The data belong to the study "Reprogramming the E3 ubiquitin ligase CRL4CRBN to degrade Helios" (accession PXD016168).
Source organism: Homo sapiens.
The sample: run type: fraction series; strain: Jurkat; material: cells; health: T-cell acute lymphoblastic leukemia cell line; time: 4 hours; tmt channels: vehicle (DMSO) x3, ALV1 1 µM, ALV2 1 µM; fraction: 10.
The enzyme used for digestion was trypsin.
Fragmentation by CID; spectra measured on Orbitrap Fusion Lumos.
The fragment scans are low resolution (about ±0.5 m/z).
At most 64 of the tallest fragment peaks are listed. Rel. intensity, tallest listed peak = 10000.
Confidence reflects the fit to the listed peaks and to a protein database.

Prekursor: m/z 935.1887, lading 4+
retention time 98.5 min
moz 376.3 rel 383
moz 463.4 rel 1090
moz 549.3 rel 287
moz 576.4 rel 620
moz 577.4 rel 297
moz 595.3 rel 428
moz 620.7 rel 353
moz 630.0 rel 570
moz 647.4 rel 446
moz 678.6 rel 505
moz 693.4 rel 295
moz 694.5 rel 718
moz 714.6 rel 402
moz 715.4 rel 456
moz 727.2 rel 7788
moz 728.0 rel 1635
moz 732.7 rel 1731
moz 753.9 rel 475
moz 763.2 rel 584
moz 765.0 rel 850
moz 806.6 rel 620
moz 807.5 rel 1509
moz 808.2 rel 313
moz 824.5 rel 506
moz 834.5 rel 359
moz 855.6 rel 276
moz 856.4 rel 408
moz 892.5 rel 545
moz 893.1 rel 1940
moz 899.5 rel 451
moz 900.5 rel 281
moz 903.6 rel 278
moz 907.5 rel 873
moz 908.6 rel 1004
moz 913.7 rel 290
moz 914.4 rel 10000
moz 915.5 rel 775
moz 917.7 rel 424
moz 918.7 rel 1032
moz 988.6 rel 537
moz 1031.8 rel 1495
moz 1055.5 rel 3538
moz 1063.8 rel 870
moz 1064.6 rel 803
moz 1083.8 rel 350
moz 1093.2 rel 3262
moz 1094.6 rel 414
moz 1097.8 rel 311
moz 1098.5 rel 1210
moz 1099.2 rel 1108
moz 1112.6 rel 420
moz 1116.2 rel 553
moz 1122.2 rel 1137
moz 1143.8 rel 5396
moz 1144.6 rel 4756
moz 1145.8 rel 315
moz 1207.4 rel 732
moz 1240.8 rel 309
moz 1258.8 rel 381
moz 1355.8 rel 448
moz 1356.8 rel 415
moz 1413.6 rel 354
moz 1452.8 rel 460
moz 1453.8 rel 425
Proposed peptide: [TMT6plex]-TLTHEHLAM[Oxidation]TFDC[Carbamidomethyl]C[Carbamidomethyl]YC[Carbamidomethyl]PPPPC[Carbamidomethyl]QEAISK[TMT6plex]
Confidence: 90%
Other candidates: none close
Modified residues: a TMT 6/10/11-plex tag on the N-terminus, oxidation on M9, carbamidomethylation on C13, carbamidomethylation on C14, carbamidomethylation on C16, carbamidomethylation on C21 and a TMT 6/10/11-plex tag on K27
Mass error: +0.9 ppm
Matched intensity: 32%
Bonds covered: 9 of 26
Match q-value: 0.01
From protein: N-acetyltaurine hydrolase (PTER, Q96BW5)
Protein positions: 23-49
Peak annotations: y11++ = 727.2; b16++ = 1143.8; b13-H2O++ = 893.1; y25+++ = 1099.2; y2 = 463.4; b15++ = 1063.8; y3 = 576.4; y9++ = 630.0; y10++ = 678.6; y11 = 1452.8; y10 = 1355.8; y4 = 647.4; y11 iso1 = 1453.8; y10 iso1 = 1356.8; y1 = 376.3; y9 = 1258.8; y3 iso1 = 577.4